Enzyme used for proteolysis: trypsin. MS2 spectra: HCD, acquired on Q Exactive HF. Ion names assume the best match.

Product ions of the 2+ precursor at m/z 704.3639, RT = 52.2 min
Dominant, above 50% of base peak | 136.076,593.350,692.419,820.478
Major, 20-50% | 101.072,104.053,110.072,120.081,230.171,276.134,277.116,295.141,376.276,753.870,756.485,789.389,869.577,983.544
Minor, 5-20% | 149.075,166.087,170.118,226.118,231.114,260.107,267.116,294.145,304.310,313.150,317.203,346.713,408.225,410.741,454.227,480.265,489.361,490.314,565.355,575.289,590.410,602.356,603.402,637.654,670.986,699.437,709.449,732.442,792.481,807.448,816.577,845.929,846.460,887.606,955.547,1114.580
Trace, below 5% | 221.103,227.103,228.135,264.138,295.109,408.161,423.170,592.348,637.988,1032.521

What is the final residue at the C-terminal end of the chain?
F (phenylalanine).

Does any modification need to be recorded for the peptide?
Yes, it is modified: a TMT 6/10/11-plex tag on the N-terminus.

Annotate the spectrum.
y1 +F (166.087), y2 +Q (294.145), b1 +[TMT6plex]-S (317.203), b2 +Y (480.265), b3 +L (593.350), b4 +V (692.419), b5 +Q (820.478), b6 +Y (983.544), b7 +M (1114.580), y2-H2O (276.134), y2-NH3 (277.116), y3-NH3 (408.161), a3 (565.355), a5 (792.481), a6 (955.547), internal VQ (228.135), internal MQ (260.107), internal YM-CO (267.116), internal YM (295.109), internal QYM (423.170), immonium Q (101.072), immonium M (104.053), immonium F (120.081), immonium Y (136.076), whole tag (230.171)

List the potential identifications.
[TMT6plex]-SYLVQYMQF [confident]

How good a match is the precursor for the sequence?
Theory gives m/z 704.3626; the error is then +1.8 ppm.

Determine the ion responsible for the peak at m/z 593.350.
The annotation at m/z 593.350 is b3, which stands for the first 3 residues (SYL), charge 1+.

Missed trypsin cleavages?
No site was missed.